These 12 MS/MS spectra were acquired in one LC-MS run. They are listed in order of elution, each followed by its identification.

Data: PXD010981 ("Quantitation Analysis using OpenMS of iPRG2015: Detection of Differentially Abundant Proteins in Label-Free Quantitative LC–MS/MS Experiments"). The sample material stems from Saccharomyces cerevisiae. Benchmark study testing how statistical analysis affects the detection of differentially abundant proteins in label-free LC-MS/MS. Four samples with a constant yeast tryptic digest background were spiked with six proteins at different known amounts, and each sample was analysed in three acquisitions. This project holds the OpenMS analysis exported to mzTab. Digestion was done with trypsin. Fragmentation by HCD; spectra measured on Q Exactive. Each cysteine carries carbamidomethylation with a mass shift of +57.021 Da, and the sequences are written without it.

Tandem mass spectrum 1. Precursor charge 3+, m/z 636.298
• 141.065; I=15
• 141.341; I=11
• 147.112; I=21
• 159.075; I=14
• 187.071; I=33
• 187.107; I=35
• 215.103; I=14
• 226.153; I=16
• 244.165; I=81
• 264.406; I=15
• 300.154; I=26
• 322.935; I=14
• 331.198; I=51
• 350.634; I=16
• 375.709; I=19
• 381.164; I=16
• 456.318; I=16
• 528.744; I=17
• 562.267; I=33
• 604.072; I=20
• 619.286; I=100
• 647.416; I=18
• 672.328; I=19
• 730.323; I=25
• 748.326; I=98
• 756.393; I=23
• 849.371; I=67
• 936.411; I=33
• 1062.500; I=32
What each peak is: 147.11 y1 | 244.17 y2 | 331.20 y3 | 619.29 y5 | 748.33 y6 | 849.37 y7 | 936.41 y8 | 187.07 b2 | 300.15 b3 | 756.39 b8 | 226.15 y2-H2O | 730.32 y6-H2O | 159.08 a2
Potential peptides:
1. GEIKPSSGTNSTECQSPK (99%)
PTMs: only the fixed ones | Formula: C76H127N23O32S | Intensity explained: 65% | Observed mass: 1905.872 Da | Residues whose order the peaks leave open: G1-E2, K4-G8, T9-N10, C14-Q15

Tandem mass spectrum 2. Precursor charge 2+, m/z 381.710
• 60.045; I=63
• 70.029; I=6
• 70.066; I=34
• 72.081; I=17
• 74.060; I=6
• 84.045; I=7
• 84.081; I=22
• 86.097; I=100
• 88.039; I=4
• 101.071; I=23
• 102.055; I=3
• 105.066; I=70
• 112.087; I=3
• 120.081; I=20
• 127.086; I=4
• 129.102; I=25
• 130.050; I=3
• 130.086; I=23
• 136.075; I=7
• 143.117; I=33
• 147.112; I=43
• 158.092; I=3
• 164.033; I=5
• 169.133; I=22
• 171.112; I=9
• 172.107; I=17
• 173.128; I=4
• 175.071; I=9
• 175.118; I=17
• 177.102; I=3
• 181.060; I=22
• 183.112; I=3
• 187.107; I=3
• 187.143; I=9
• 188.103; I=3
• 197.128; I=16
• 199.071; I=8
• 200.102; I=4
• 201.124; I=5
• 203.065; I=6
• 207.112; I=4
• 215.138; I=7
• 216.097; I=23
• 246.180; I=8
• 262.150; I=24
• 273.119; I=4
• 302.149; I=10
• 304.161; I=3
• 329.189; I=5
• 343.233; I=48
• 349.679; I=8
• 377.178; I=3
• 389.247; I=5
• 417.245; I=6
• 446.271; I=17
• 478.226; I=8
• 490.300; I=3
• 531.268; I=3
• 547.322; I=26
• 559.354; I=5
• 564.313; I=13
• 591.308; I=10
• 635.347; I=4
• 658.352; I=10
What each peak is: 147.11 y1 | 246.18 y2 | 343.23 y3 | 490.30 y4 | 547.32 y5 | 216.10 b2 | 273.12 b3 | 129.10 y1-H2O | 130.09 y1-NH3 | 658.35 y6-NH3 | 199.07 b2-NH3 | 60.05 a1 | 188.10 a2 | 302.15 int. GFP | 70.07 P immonium | 72.08 V immonium | 84.05 Q-NH3 immonium | 84.08 K-NH3 immonium | 101.07 Q immonium | 120.08 F immonium
Potential peptides:
1. SQGFPVK (99%)
PTMs: none | Formula: C35H55N9O10 | Intensity explained: 45% | Observed mass: 761.405 Da | Residues whose order the peaks leave open: S1-Q2

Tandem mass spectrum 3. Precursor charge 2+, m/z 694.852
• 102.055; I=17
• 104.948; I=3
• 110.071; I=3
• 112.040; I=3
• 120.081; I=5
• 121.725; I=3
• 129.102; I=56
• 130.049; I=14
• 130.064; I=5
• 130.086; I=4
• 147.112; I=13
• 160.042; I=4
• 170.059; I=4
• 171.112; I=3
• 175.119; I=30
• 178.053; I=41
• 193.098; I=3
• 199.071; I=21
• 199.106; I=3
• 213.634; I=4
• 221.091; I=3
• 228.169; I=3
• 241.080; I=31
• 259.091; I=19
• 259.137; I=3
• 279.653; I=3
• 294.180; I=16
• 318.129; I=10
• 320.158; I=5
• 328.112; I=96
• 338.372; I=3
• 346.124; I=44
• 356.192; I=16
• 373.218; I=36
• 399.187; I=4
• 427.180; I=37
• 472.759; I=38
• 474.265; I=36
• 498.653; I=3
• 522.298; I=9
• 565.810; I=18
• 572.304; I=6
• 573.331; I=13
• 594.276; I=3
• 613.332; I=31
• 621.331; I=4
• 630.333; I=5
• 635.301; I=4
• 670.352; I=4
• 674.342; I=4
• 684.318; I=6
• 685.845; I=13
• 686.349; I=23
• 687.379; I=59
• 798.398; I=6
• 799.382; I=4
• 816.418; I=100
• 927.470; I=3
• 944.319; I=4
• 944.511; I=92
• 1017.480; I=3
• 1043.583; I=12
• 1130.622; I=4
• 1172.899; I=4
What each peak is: 175.12 y1 | 373.22 y3 | 474.27 y4 | 573.33 y5 | 687.38 y6 | 816.42 y7 | 944.51 y8 | 472.76 y8++ | 1043.58 y9 | 522.30 y9++ | 1130.62 y10 | 565.81 y10++ | 630.33 y11++ | 130.05 b1 | 259.09 b2 | 346.12 b3 | 259.14 y2-NH3 | 356.19 y3-NH3 | 670.35 y6-NH3 | 621.33 y11-H2O++ | 241.08 b2-H2O | 328.11 b3-H2O | 427.18 b4-H2O | 684.32 b6-H2O | 102.06 a1 | 318.13 a3 | 685.85 p-H2O++ | 171.11 int. TP-CO | 199.11 int. TP | 228.17 int. VK
Potential peptides:
1. [Acetyl]-SESVKENVTPTR (99%)
PTMs: acetylation on the N-terminus | Formula: C57H97N17O23 | Intensity explained: 72% | Observed mass: 1387.689 Da | Residues whose order the peaks leave open: P10-T11

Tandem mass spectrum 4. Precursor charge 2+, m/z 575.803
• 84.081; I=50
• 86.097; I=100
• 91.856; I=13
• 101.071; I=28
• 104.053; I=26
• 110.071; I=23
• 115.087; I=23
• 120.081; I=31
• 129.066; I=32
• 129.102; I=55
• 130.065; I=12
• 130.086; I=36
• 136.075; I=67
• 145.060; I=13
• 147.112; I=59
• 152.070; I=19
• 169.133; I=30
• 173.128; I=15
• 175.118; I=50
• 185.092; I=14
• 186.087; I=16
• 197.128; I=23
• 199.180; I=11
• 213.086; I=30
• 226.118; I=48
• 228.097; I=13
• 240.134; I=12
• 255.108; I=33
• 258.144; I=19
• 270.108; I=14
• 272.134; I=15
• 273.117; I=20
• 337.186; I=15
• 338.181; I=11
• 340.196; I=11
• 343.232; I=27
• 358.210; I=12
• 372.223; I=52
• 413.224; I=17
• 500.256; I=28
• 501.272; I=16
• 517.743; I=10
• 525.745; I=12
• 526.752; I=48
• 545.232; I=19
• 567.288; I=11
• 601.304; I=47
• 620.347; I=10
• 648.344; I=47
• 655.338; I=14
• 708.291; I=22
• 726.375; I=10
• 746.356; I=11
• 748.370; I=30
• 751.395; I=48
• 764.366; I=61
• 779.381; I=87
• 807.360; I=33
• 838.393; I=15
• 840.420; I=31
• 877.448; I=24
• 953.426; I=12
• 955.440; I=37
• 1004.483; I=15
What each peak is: 147.11 y1 | 372.22 y3 | 501.27 b5 | 648.34 b6 | 779.38 b7 | 1004.48 b9 | 129.10 y1-H2O | 130.09 y1-NH3 | 258.14 y2-NH3 | 620.35 a6 | 567.29 p-NH3++ | 84.08 K-NH3 immonium | 101.07 Q immonium | 104.05 M immonium | 120.08 F immonium
Potential peptides:
1. RSSAVFMPQK (90%)
PTMs: none | Formula: C50H83N15O14S | Intensity explained: 30% | Observed mass: 1149.591 Da | Residues whose order the peaks leave open: R1-V5, P8-Q9

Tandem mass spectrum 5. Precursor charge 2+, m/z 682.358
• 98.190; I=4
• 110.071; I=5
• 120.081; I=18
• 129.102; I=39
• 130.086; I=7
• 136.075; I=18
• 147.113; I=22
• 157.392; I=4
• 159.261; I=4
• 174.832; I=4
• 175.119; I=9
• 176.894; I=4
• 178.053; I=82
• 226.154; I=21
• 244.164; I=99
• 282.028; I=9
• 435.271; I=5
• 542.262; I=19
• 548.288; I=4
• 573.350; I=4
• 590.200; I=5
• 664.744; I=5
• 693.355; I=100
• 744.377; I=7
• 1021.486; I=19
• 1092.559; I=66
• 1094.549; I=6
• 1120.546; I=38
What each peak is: 147.11 y1 | 244.16 y2 | 744.38 b6 | 1021.49 b9 | 1120.55 b10 | 129.10 y1-H2O | 130.09 y1-NH3 | 226.15 y2-H2O | 1092.56 a10 | 136.08 Y immonium
Potential peptides:
1. IRNTCVYGGVPK (90%)
PTMs: only the fixed ones | Formula: C59H98N18O17S | Intensity explained: 54% | Observed mass: 1362.701 Da | Residues whose order the peaks leave open: I1-V6, Y7-G9

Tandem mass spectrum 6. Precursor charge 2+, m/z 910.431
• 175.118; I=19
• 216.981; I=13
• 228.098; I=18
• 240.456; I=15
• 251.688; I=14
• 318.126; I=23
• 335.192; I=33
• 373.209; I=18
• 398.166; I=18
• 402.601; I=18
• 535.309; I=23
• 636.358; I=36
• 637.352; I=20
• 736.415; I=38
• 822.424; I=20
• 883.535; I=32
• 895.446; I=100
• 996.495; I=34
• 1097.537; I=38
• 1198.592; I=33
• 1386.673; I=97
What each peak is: 335.19 y3 | 535.31 y5 | 636.36 y6 | 822.42 y7 | 996.50 y9 | 1097.54 y10 | 1198.59 y11 | 1386.67 y13
Potential peptides:
1. STSSASTTTSSWTTVTSK (90%)
PTMs: none | Formula: C74H122N20O33 | Intensity explained: 48% | Observed mass: 1818.847 Da | Residues whose order the peaks leave open: S1-A5, S6-T7, T14-V15, T16-K18

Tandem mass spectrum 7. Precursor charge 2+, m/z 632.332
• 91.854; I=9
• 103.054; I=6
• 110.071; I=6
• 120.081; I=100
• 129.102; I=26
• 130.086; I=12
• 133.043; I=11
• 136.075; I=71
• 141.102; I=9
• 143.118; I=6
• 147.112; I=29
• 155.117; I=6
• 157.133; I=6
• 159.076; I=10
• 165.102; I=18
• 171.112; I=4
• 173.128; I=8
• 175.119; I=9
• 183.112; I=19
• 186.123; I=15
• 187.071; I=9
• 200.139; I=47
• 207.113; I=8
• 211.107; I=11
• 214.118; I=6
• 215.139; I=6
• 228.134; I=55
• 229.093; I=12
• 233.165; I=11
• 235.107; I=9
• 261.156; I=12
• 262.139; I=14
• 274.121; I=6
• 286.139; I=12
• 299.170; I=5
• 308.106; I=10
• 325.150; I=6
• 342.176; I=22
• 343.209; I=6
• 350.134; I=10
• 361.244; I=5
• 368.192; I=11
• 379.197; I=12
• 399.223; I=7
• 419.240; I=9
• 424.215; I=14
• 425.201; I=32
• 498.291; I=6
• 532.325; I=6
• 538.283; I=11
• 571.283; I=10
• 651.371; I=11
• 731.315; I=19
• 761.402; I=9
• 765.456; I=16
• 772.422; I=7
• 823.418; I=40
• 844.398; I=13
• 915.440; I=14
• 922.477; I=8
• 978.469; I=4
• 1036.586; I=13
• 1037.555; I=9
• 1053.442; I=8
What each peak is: 147.11 y1 | 262.14 y2 | 425.20 y3 | 538.28 y4 | 651.37 y5 | 823.42 y7 | 922.48 y8 | 228.13 b2 | 342.18 b3 | 129.10 y1-H2O | 130.09 y1-NH3 | 211.11 b2-NH3 | 325.15 b3-NH3 | 424.22 b4-NH3 | 200.14 a2 | 186.12 int. NV-CO | 214.12 int. NV | 229.09 int. NN | 286.14 int. GDL | 399.22 int. GDLI | 136.08 Y immonium
Potential peptides:
1. INNVGDLIYDK (99%)
PTMs: none | Formula: C56H90N14O19 | Intensity explained: 48% | Observed mass: 1262.649 Da | Residues whose order the peaks leave open: I1-N2, G5-D6

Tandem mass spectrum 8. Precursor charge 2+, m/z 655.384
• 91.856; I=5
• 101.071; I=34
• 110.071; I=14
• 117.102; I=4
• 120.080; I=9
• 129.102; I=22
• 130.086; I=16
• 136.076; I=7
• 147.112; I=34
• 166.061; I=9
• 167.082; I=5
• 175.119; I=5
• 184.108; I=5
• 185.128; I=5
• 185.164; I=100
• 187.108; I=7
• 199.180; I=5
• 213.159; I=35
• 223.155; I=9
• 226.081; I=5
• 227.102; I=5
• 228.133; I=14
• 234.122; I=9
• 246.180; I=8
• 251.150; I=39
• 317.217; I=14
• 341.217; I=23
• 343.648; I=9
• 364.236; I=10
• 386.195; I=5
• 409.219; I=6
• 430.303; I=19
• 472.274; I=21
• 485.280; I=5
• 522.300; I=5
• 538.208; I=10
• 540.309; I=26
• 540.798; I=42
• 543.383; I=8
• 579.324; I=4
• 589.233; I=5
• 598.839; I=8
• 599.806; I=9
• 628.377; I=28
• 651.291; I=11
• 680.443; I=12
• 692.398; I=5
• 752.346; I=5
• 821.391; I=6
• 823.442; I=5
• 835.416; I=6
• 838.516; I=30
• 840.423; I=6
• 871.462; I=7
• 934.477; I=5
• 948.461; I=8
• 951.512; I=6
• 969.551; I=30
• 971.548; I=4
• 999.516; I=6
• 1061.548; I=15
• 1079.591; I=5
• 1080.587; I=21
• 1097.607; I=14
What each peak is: 147.11 y1 | 317.22 y3 | 430.30 y4 | 543.38 y5 | 680.44 y6 | 838.52 y8 | 969.55 y9 | 485.28 y9++ | 1097.61 y10 | 598.84 y11++ | 213.16 b2 | 341.22 b3 | 129.10 y1-H2O | 130.09 y1-NH3 | 1079.59 y10-H2O | 1080.59 y10-NH3 | 540.80 y10-NH3++ | 185.16 a2 | 223.16 int. HI-CO | 228.13 int. VQ | 251.15 int. HI | 409.22 int. GTHI | 101.07 Q immonium | 110.07 H immonium
Potential peptides:
1. IVQMGTHILGIK (99%)
PTMs: none | Formula: C59H104N16O15S | Intensity explained: 63% | Observed mass: 1308.753 Da | Residues whose order the peaks leave open: G5-T6, G10-I11

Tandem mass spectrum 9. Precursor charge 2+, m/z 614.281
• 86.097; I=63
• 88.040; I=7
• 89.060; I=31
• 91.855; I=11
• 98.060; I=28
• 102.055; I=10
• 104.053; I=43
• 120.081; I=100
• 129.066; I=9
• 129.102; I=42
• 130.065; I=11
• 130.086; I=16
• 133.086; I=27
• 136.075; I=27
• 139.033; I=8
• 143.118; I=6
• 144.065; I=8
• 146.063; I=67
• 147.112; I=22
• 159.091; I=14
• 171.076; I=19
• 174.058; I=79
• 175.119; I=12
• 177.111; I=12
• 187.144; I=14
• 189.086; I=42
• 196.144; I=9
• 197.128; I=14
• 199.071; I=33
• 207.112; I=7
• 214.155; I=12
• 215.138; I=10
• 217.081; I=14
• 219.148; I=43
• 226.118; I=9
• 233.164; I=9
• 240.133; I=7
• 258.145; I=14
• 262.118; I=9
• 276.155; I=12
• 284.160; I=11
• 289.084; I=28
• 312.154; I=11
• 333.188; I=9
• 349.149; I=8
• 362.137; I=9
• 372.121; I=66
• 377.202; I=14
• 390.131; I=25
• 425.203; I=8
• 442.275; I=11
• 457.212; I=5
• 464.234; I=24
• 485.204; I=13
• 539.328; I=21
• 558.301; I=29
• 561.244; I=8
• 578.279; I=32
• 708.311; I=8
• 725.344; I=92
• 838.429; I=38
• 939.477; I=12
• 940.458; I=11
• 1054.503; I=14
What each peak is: 147.11 y1 | 276.16 y2 | 377.20 y3 | 464.23 y4 | 578.28 y5 | 725.34 y6 | 838.43 y7 | 939.48 y8 | 1054.50 y9 | 174.06 b1 | 289.08 b2 | 390.13 b3 | 129.10 y1-H2O | 130.09 y1-NH3 | 258.15 y2-H2O | 372.12 b3-H2O | 485.20 b4-H2O | 146.06 a1 | 362.14 a3 | 171.08 int. ST-H2O | 187.14 int. TL-CO | 189.09 int. ST | 197.13 int. TL-H2O | 199.07 int. DT-H2O | 215.14 int. TL | 217.08 int. DT | 262.12 int. FN | 349.15 int. FNS | 86.10 L/I immonium | 88.04 D immonium | 102.06 E immonium | 104.05 M immonium | 120.08 F immonium
Potential peptides:
1. [Acetyl]-MDTLFNSTEK (99%)
PTMs: acetylation on the N-terminus | Formula: C52H82N12O20S | Intensity explained: 70% | Observed mass: 1226.547 Da | Residues whose order the peaks leave open: none

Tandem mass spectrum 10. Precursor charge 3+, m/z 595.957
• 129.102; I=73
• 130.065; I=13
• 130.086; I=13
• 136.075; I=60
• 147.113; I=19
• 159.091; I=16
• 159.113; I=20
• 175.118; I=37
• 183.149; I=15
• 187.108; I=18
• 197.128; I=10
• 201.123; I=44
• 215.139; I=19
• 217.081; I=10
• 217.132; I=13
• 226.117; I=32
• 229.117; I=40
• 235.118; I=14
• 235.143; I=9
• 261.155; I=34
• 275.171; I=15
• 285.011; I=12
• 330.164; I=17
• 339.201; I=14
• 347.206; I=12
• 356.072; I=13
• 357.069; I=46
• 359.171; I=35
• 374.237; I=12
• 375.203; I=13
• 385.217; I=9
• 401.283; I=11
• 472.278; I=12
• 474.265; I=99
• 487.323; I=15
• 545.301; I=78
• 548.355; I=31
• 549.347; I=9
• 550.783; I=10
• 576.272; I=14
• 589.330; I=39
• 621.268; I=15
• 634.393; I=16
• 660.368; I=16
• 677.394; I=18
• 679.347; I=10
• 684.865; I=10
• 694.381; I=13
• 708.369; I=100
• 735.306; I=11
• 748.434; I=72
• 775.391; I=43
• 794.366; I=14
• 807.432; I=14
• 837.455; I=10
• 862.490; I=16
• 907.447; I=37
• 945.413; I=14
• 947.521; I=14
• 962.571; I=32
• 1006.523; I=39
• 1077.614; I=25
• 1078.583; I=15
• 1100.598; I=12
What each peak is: 147.11 y1 | 275.17 y2 | 474.27 y4 | 545.30 y5 | 708.37 y6 | 807.43 y7 | 621.27 b5 | 129.10 y1-H2O | 130.09 y1-NH3 | 385.22 y3-H2O | 359.17 int. PFN | 136.08 Y immonium | 159.09 W immonium
Potential peptides:
1. WFSEAPFNVYAAQQK (99%)
PTMs: none | Formula: C85H116N20O23 | Intensity explained: 34% | Observed mass: 1784.849 Da | Residues whose order the peaks leave open: W1-A5, P6-N8, A12-Q13

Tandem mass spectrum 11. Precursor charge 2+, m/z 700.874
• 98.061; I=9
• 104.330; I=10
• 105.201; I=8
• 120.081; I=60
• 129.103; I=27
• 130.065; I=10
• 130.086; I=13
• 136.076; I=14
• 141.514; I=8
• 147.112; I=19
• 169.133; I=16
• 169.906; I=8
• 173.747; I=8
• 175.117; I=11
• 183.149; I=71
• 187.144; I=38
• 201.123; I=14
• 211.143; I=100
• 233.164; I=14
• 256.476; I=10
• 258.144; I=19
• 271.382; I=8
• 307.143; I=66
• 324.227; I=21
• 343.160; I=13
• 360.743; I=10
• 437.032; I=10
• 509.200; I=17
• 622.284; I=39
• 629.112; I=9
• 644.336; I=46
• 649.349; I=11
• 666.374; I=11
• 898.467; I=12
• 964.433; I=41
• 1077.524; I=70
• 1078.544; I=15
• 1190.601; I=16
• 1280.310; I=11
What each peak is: 147.11 y1 | 307.14 y2 | 509.20 y4 | 622.28 y5 | 964.43 y8 | 1077.52 y9 | 1190.60 y10 | 644.34 y11++ | 211.14 b2 | 324.23 b3 | 666.37 b6 | 129.10 y1-H2O | 130.09 y1-NH3 | 649.35 b6-NH3 | 183.15 a2 | 201.12 int. LS | 343.16 int. LND
Potential peptides:
1. IPLLNDILSDCK (99%)
PTMs: only the fixed ones | Formula: C61H105N15O20S | Intensity explained: 65% | Observed mass: 1399.733 Da | Residues whose order the peaks leave open: N5-D6, S9-D10

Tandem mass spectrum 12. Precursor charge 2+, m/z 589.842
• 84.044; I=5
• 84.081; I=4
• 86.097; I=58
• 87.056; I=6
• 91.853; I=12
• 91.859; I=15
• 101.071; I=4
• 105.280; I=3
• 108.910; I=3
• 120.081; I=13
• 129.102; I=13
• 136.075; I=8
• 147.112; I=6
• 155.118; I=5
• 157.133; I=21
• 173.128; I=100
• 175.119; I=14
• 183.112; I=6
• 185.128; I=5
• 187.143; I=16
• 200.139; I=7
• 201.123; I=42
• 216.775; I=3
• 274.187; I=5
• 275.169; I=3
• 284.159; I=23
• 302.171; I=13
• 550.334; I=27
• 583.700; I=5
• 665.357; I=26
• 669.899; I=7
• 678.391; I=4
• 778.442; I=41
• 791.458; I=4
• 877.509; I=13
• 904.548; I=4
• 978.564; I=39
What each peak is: 175.12 y1 | 274.19 y2 | 550.33 y4 | 665.36 y5 | 778.44 y6 | 877.51 y7 | 978.56 y8 | 201.12 b2 | 302.17 b3 | 183.11 b2-H2O | 284.16 b3-H2O | 173.13 a2 | 86.10 L/I immonium | 136.08 Y immonium
Potential peptides:
1. SLTVLDYLVR (99%)
PTMs: none | Formula: C54H91N13O16 | Intensity explained: 71% | Observed mass: 1177.669 Da | Residues whose order the peaks leave open: S1-L2, Y7-L8